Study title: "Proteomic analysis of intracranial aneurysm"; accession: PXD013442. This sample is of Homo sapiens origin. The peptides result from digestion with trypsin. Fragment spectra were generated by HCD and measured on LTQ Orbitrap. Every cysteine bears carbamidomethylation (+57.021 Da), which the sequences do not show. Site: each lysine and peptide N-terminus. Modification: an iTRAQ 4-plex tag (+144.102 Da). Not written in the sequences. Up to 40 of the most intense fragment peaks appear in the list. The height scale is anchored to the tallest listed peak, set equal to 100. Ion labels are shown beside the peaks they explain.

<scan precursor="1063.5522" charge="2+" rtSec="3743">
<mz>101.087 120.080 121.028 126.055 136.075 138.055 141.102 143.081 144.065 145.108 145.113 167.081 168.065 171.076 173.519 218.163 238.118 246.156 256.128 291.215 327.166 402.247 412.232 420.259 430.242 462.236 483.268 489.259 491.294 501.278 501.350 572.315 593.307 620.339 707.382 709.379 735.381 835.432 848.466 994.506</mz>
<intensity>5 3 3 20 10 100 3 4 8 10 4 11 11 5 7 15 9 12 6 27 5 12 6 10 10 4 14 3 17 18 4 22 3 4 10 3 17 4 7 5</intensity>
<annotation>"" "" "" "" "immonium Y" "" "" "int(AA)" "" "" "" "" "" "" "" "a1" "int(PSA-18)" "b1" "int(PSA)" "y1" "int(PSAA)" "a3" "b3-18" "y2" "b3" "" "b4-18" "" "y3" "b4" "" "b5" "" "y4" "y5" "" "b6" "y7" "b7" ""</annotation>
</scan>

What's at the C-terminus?
K = lysine.

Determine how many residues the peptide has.
Number of residues: 18.

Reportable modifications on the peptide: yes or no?
No modifications to list.

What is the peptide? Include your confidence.
  TPSAAYLWVGTGASEAEK: firm, 99%